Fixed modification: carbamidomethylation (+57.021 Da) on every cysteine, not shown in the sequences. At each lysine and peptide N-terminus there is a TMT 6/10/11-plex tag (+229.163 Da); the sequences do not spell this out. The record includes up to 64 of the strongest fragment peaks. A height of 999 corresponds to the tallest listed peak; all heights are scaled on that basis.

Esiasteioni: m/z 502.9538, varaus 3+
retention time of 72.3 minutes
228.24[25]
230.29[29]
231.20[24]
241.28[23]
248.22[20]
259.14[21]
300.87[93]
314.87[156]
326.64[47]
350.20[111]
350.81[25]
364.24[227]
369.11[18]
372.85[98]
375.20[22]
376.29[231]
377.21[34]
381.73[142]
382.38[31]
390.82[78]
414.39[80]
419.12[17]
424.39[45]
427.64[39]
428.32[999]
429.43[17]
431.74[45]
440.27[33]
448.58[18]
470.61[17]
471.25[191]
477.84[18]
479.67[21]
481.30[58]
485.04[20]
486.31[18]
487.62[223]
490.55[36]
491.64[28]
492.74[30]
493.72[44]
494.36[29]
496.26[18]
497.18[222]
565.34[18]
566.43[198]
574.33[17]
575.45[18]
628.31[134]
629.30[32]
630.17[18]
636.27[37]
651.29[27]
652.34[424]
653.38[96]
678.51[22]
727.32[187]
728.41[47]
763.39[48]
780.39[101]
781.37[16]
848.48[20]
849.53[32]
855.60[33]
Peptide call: GHGFVQFEK
Confidence: high, 99%
Monoisotopic mass: 1505.8396 Da | Error: -0.0 ppm | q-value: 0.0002 | Taxon: Paratrimastix pyriformis | Observed mass: 1505.840 Da | Order taken from the database: G1-G3, F7-E8
Annotated peaks:
ion	m/z
a1	259.14
b4++	314.87
y3++	326.64
b5++	364.24
y1	376.29
y1 13C	377.21
y4-H2O++	381.73
y4++	390.82
b6++	428.32
y5++	440.27
b3	481.30
p-H2O+++	497.18
b8++	566.43
b4	628.31
b4 13C	629.30
y3	652.34
y3 13C	653.38
b5	727.32
b5 13C	728.41
y4-NH3	763.39
y4	780.39
y4 13C	781.37

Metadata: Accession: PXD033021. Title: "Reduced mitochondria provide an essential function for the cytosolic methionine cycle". Origin (species): Paratrimastix pyriformis. Recorded for this sample: material: cells; tmt channels: differential centrifugation subcellular fractions (LOPIT). The digesting enzyme was trypsin. Note that the data were acquired on Orbitrap Fusion with CID fragmentation. Expect fragment mass errors of up to 0.5 m/z.